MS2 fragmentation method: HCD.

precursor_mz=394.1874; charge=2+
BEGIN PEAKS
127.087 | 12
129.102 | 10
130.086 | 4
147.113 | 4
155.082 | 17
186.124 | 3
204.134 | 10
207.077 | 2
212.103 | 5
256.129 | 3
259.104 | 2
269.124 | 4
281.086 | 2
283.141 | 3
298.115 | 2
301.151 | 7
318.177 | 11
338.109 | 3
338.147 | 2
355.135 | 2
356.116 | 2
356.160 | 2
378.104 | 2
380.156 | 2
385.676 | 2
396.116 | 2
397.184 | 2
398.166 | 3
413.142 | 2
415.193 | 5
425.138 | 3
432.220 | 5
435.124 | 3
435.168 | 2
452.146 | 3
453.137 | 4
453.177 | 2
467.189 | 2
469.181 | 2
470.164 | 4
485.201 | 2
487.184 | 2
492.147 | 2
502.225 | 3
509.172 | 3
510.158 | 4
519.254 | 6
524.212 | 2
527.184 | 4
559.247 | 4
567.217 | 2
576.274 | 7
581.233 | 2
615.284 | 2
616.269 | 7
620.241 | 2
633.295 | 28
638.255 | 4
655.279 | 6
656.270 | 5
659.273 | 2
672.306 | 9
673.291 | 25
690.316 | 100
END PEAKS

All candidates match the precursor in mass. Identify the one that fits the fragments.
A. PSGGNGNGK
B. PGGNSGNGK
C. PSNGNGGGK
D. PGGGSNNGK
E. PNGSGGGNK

PGGGSNNGK, candidate D. Tally of matched b and y ions: 4 for A, 8 for B, 6 for C, 12 for D and 9 for E.

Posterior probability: 0.99
Peak annotations: [(147.11, "y1"), (204.13, "y2"), (318.18, "y3"), (432.22, "y4"), (519.25, "y5"), (576.27, "y6"), (633.30, "y7"), (690.32, "y8"), (155.08, "b2"), (212.10, "b3"), (269.12, "b4"), (356.16, "b5"), (129.10, "y1-H2O"), (130.09, "y1-NH3"), (186.12, "y2-H2O"), (301.15, "y3-NH3"), (415.19, "y4-NH3"), (502.23, "y5-NH3"), (559.25, "y6-NH3"), (615.28, "y7-H2O"), (616.27, "y7-NH3"), (672.31, "y8-H2O"), (673.29, "y8-NH3"), (338.15, "b5-H2O"), (453.18, "b6-NH3"), (567.22, "b7-NH3"), (127.09, "a2"), (385.68, "precursor-NH3^2+"), (259.10, "internal GSN")]